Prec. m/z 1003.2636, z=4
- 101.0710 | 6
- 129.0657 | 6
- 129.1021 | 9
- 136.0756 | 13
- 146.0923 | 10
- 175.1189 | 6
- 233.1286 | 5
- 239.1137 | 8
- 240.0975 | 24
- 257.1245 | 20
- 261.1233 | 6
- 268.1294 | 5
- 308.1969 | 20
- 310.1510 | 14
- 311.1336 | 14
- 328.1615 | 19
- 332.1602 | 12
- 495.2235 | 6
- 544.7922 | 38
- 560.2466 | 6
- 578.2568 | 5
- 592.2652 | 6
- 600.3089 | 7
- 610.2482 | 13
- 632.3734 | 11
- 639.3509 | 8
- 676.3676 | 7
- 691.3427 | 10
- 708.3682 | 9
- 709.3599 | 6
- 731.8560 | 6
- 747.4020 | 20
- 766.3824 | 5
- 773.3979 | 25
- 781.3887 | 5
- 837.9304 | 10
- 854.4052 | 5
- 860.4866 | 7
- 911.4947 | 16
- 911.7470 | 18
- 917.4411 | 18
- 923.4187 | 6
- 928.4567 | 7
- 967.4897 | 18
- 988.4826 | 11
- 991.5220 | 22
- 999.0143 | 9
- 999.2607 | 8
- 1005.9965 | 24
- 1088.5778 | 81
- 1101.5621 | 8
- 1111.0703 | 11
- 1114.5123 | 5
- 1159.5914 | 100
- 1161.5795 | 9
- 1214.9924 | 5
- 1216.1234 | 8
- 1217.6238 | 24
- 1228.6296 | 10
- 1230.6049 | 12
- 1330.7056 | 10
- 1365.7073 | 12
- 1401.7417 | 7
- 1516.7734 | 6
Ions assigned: y1 175.1189, y5 632.3734, y6 747.4020, y7 860.4866, y8 991.5220, y9 1088.5778, y9++ 544.7922, y10 1217.6238, y11 1330.7056, y12 1401.7417, y13 1516.7734, y17++ 1005.9965, y19++ 1111.0703, y20++ 1159.5914, y20+++ 773.3979, y21++ 1216.1234, b2 257.1245, b3 328.1615, y10-H2O++ 600.3089, b2-H2O 239.1137, b2-NH3 240.0975, b3-H2O 310.1510, b3-NH3 311.1336, b5-NH3 495.2235, b7-H2O 708.3682, b9-H2O 928.4567, b11-H2O 1114.5123, b14-H2O++ 731.8560, b15-H2O++ 781.3887, b16-H2O++ 837.9304, a1 101.0710, precursor-NH3++++ 999.0143, int PY-CO 233.1286, int PY 261.1233, int LPP 308.1969, int PYA 332.1602, int PYAYD 610.2482, int PPLPYA 639.3509, immonium Y 136.0756, precursor-NH3++++ 13C 999.2607
Match: QQAPSTIGYADGKYVLPPLPYAYDALEPMLDEKTVR (confidence 90%)
Modifications: none
Chemical formula: C183H281N43O56S
Calculated monoisotopic mass: 4009.0183 Da
Mass error: +1.7 ppm
Intensity explained: 75%
Organism: Akkermansia muciniphila
Residues the ladder does not order: P4-V15, P18-L19, P20-Y23, E32-V35

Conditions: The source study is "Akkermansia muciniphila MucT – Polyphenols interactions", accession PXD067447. The sample was prepared from Akkermansia muciniphila ATCC BAA-835. The sample: strain: MucT (ATCC BAA-835); material: cells; medium: basal medium; treatment: vehicle control; time: 21 h. The enzyme used for digestion was trypsin. Spectra were acquired by HCD fragmentation; the instrument was Orbitrap Exploris 480.